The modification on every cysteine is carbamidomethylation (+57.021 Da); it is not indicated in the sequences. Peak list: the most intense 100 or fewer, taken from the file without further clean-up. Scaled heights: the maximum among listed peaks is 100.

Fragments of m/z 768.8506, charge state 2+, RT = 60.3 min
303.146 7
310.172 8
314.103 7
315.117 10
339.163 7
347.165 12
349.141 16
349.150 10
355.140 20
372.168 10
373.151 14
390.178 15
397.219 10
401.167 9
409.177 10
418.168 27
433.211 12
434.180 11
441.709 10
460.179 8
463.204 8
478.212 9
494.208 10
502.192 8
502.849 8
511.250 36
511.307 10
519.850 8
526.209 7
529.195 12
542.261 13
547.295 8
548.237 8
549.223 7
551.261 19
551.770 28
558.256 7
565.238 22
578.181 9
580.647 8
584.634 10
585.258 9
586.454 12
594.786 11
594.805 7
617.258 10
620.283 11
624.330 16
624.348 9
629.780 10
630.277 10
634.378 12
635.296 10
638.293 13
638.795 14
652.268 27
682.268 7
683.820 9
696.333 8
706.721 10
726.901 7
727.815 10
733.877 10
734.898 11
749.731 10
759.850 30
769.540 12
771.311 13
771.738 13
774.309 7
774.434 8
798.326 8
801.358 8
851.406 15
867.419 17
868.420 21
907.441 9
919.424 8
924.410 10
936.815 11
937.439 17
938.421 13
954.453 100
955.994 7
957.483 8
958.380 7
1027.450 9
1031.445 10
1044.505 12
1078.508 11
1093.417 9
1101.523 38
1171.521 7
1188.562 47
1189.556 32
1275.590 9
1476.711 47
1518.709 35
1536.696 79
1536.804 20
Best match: GGFSSFSQDLNSYK (confidence 0.99)
Modifications: none | Precursor mass error: -1.7 ppm | Share of listed intensity explained: 42% | Bonds covered: 9 of 13 | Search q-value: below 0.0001 | Measured neutral mass: 1535.687 Da | Order not shown by the fragments: G1-F3, N11-S12, Y13-K14
Fragment ions: 310.172 -> y2, 511.250 -> y4, 624.330 -> y5, 867.419 -> y7, 954.453 -> y8, 1101.523 -> y9, 551.261 -> y9++, 1188.562 -> y10, 594.786 -> y10++, 1275.590 -> y11, 638.293 -> y11++, 349.150 -> b4, 798.326 -> b8, 937.439 -> y8-NH3, 542.261 -> y9-H2O++, 1171.521 -> y10-NH3, 629.780 -> y11-NH3++, 418.168 -> b5-H2O, 565.238 -> b6-H2O, 652.268 -> b7-H2O, 759.850 -> precursor-H2O++, 1536.696 -> precursor, 630.277 -> y11-NH3++ isotope, 638.795 -> y11++ isotope, 1189.556 -> y10 isotope

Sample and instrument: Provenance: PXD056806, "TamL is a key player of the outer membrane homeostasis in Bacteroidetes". Taxonomy: Flavobacterium johnsoniae. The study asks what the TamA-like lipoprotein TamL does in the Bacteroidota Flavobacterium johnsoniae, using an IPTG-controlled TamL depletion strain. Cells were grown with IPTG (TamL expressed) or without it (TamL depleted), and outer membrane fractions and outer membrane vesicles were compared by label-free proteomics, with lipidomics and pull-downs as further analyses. Sample conditions: medium: CYE medium. The proteins were cleaved with trypsin. MS used: timsTOF Pro.